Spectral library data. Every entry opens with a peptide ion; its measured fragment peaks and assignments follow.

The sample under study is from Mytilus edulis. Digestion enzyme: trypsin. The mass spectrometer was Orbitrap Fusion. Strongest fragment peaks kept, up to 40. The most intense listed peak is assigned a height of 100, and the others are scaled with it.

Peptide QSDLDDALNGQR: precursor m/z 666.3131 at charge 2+
170.093 10
171.076 13
175.119 21 y1
188.103 9 a2
198.087 14 b2-H2O
199.071 10 b2-NH3
201.123 9
216.098 13 b2
303.178 8 y2
313.115 20 b3-H2O
314.100 10 b3-NH3
331.125 13 b3
344.145 7 int DLD
360.200 29 y3
399.189 19
426.201 9 b4-H2O
427.185 18 b4-NH3
457.217 11 y4-NH3
474.244 54 y4
488.229 7
541.228 17 b5-H2O
542.216 13 b5-NH3
579.289 7
587.329 46 y5
648.306 9
648.804 16
656.255 18 b6-H2O
657.311 92 p-H2O++
658.365 70 y6
727.297 8 b7-H2O
728.280 7 b7-NH3
756.364 8 y7-NH3
773.395 79 y7
808.363 16
870.409 7 y8-H2O
871.400 12 y8-NH3
888.421 100 y8
1001.505 31 y9
1116.532 46 y10
1203.560 19 y11
How sure: 99%

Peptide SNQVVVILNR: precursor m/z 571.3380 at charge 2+
125.259 5
149.127 19
149.148 52
149.166 7
200.141 9
202.082 9 b2
223.447 5
297.132 37
313.118 14 b3-NH3
330.142 23 b3
343.123 6
362.689 6
367.161 10
384.188 7
402.251 9 y3
412.187 11 b4-NH3
429.210 10 b4
461.799 8
515.332 25 y4
614.402 48 y5
633.453 6
713.471 100 y6
812.537 41 y7
940.593 14 y8
941.581 8
How sure: 99%

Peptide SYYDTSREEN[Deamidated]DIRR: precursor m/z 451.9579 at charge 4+
160.077 3
162.191 2
173.505 29
175.120 21 y1
178.087 12
214.143 5 y3-NH3++
222.657 100 y3++
223.083 5
223.109 91 a2
251.104 9 b2
253.167 8
270.195 4 int IR
279.100 5 int YD
280.171 21 y4++
288.206 7
296.648 3
299.140 5
314.196 5 y2-NH3
337.685 8 y5++
402.203 4 y6++
426.218 15 y10+++
453.644 3
464.561 6 y11+++
518.916 24 y12+++
559.336 5 y4
605.294 4
617.801 5
621.302 5
630.305 5 y10-NH3++
687.825 5 y11-NH3++
696.339 6 y11++
718.309 9
833.339 17
948.369 6
996.401 9
1111.431 23
How sure: 99%

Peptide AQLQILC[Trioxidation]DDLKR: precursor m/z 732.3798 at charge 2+
173.504 14
175.120 52 y1
183.077 29 b2-NH3
200.104 92 b2
242.151 34 int QL
303.216 54 y2
313.189 34 b3
330.216 9
353.185 9
355.236 14 int LQI
360.201 18
416.301 30 y3
424.222 6 b4-NH3
426.274 7
441.249 18 b4
463.152 7
475.229 22
531.329 47 y4
537.307 7 b5-NH3
554.334 15 b5
567.289 10 y9-H2O++
588.314 11
632.837 6 y10++
646.356 49 y5
659.350 11
667.417 6 b6
718.311 10
774.378 11
779.340 6 y6-H2O
797.351 100 y6
889.405 20
910.435 73 y7
1002.491 8
1023.518 51 y8
1117.517 12
1133.567 9 y9-H2O
1134.553 29 y9-NH3
1151.582 7 y9
1204.548 8
1264.662 22 y10
How sure: 90%

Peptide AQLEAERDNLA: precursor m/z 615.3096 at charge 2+
129.103 3
155.082 4
166.051 8
183.077 43 b2-NH3
197.130 3
200.104 81 b2
201.089 4 int EA
215.140 5 int LE-CO
240.097 3
243.135 7 int LE
268.167 5
313.188 12 b3
354.169 4
425.210 5 b4-NH3
448.236 4
457.243 4
548.780 3
556.289 4
557.291 6
570.791 5 b10++
588.314 9 y5
699.344 4 y6-H2O
717.356 14 y6
788.394 40 y7
800.392 3
828.387 18
899.424 9 y8-H2O
900.423 10 y8-H2O isotope
913.463 6
917.437 60 y8
940.440 4
941.476 4
956.497 3
999.490 5 a9
1010.470 5
1012.523 4
1013.513 4
1027.482 17 b9
1030.521 100 y9
1141.552 5 y10-NH3
How sure: 99%